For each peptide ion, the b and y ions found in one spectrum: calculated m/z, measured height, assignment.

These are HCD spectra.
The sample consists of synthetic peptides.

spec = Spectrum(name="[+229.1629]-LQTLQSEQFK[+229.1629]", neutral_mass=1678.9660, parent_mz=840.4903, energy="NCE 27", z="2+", m_z=[343.254, 376.276, 471.313, 523.344, 572.361, 651.403, 669.367, 685.445, 780.445, 813.503, 867.477, 900.535, 995.536, 1029.578, 1108.620, 1157.636, 1209.668, 1304.705, 1337.726], rel_int=[999, 699, 699, 420, 450, 420, 40, 450, 180, 490, 519, 130, 320, 220, 170, 160, 220, 110, 260], assignment=["b1", "y1", "b2", "y2", "b3", "y3", "y9++", "b4", "y4", "b5", "y5", "b6", "y6", "b7", "y7", "b8", "y8", "b9", "y9"])

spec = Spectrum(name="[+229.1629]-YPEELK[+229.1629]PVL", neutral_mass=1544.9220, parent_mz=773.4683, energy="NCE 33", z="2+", m_z=[231.170, 328.223, 393.234, 490.286, 577.355, 609.860, 619.329, 658.387, 685.481, 707.921, 748.371, 798.565, 861.456, 927.608, 1056.650, 1153.703, 1218.714], rel_int=[30, 90, 999, 20, 60, 929, 70, 60, 160, 500, 120, 80, 90, 80, 30, 739, 40], assignment=["y2", "y3", "b1", "b2", "y8++", "b6++", "b3", "b7++", "y4", "b8++", "b4", "y5", "b5", "y6", "y7", "y8", "b6"])

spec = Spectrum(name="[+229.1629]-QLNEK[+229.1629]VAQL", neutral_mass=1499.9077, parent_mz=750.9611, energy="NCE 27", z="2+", m_z=[260.160, 331.198, 358.229, 471.313, 536.332, 585.356, 585.866, 621.385, 685.414, 714.398, 787.524, 916.567, 1030.609, 1143.693, 1170.725, 1241.762], rel_int=[30, 10, 220, 110, 160, 90, 490, 649, 999, 90, 90, 30, 60, 90, 10, 20], assignment=["y2", "y3", "b1", "b2", "b5++", "b3", "b6++", "b7++", "b8++", "b4", "y5", "y6", "y7", "y8", "b6", "b7"])

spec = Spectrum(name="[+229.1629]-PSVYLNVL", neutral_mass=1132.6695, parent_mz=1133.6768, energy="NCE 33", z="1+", m_z=[231.170, 414.255, 513.323, 676.387, 789.471, 903.514, 1002.582], rel_int=[90, 579, 999, 889, 440, 440, 80], assignment=["y2", "b2", "b3", "b4", "b5", "b6", "b7"])

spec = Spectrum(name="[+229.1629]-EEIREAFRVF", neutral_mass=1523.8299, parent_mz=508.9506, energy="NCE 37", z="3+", m_z=[166.086, 265.155, 359.213, 379.224, 443.745, 462.756, 479.264, 488.255, 519.298, 552.798, 568.324, 583.819, 601.339, 639.361, 768.404], rel_int=[170, 40, 250, 90, 80, 20, 130, 999, 480, 160, 130, 70, 190, 240, 270], assignment=["y1", "y2", "b1", "b4++", "b5++", "y7++", "b6++", "b2", "y8++", "b7++", "y4", "y9++", "b3", "y5", "y6"])

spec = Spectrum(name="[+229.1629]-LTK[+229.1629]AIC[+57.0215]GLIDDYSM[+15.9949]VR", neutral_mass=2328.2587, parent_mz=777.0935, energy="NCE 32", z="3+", m_z=[175.119, 274.187, 343.254, 401.284, 436.802, 444.302, 493.344, 573.359, 601.870, 658.412, 671.318, 714.954, 772.468, 786.345, 829.981, 872.597, 901.372, 911.513, 955.029, 985.681, 994.013, 1014.456, 1028.547, 1078.081, 1184.562, 1344.592], rel_int=[321, 54, 268, 143, 392, 71, 642, 357, 375, 678, 321, 375, 642, 161, 999, 36, 178, 161, 107, 54, 125, 143, 71, 89, 107, 71], assignment=["y1", "y2", "b1", "b3++", "b4++", "b2", "b5++", "b6++", "b7++", "b8++", "y5", "b9++", "b10++", "y6", "b11++", "b4", "y7", "b12++", "b13++", "b5", "y15++", "y8", "b14++", "b15++", "y10", "y11"])

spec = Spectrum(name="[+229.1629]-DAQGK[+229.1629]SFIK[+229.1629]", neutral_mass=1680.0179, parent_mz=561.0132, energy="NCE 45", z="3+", m_z=[345.197, 376.276, 416.234, 479.790, 489.360, 523.306, 544.293, 569.373, 596.840, 601.314, 633.403, 636.428, 653.382, 668.921, 723.460], rel_int=[989, 999, 290, 100, 290, 180, 280, 110, 210, 130, 50, 150, 110, 240, 240], assignment=["b1", "y1", "b2", "b5++", "y2", "b6++", "b3", "y6++", "b7++", "b4", "y7++", "y3", "b8++", "y8++", "y4"])

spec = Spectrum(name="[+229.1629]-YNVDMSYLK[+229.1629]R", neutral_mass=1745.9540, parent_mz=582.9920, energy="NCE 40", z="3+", m_z=[175.119, 266.692, 323.234, 393.234, 404.766, 448.282, 507.276, 513.802, 532.377, 571.315, 606.345, 620.850, 645.461, 677.871, 721.372, 786.928, 808.524, 852.412, 895.556, 939.444, 1026.597, 1102.508, 1141.624, 1215.592, 1240.692], rel_int=[689, 30, 50, 250, 60, 50, 400, 999, 30, 50, 160, 30, 30, 130, 659, 120, 20, 90, 40, 90, 40, 30, 50, 10, 10], assignment=["y1", "y2++", "y3++", "b1", "y4++", "y5++", "b2", "y6++", "y2", "y7++", "b3", "y8++", "y3", "y9++", "b4", "b9++", "y4", "b5", "y5", "b6", "y6", "b7", "y7", "b8", "y8"])

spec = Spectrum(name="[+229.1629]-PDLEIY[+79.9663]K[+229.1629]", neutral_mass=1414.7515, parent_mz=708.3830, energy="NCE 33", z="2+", m_z=[376.276, 442.250, 555.334, 619.305, 684.377, 732.389, 797.461, 861.432, 974.516, 1040.490, 1089.543], rel_int=[190, 999, 250, 180, 310, 240, 160, 100, 519, 80, 80], assignment=["y1", "b2", "b3", "y2", "b4", "y3", "b5", "y4", "y5", "b6", "y6"])

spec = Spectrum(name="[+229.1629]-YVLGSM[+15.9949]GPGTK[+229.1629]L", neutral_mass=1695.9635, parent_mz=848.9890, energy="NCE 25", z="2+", m_z=[393.234, 489.360, 492.302, 590.407, 605.386, 647.429, 652.876, 662.407, 744.482, 749.440, 783.442, 801.503, 896.475, 948.539, 953.496, 1035.571, 1092.592, 1107.571, 1205.676, 1304.745], rel_int=[559, 160, 739, 50, 709, 40, 70, 200, 210, 190, 999, 420, 190, 110, 150, 110, 350, 20, 290, 180], assignment=["b1", "y2", "b2", "y3", "b3", "y4", "y11++", "b4", "y5", "b5", "b11++", "y6", "b6", "y7", "b7", "y8", "y9", "b9", "y10", "y11"])

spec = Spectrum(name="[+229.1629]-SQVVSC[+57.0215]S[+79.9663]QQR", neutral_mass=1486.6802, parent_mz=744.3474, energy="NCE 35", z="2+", m_z=[175.119, 303.178, 317.202, 431.236, 445.261, 544.329, 643.398, 730.430], rel_int=[839, 220, 500, 500, 729, 799, 999, 729], assignment=["y1", "y2", "b1", "y3", "b2", "b3", "b4", "b5"])

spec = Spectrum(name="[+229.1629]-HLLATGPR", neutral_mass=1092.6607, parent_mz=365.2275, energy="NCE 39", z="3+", m_z=[175.119, 184.118, 240.660, 272.172, 329.193, 367.229, 430.241, 480.313, 501.278, 593.397, 614.362], rel_int=[130, 90, 20, 50, 110, 999, 200, 310, 310, 20, 60], assignment=["y1", "b1++", "b2++", "y2", "y3", "b1", "y4", "b2", "y5", "b3", "y6"])

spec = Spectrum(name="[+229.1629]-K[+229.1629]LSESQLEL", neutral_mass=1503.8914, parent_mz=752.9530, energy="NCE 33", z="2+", m_z=[132.102, 261.145, 374.229, 458.797, 502.313, 566.342, 587.428, 622.884, 687.406, 700.512, 916.587, 1003.619, 1131.677, 1244.761], rel_int=[10, 20, 20, 130, 110, 999, 40, 649, 749, 10, 20, 20, 40, 20], assignment=["y1", "y2", "y3", "b4++", "b5++", "b6++", "b1", "b7++", "b8++", "b2", "b4", "b5", "b6", "b7"])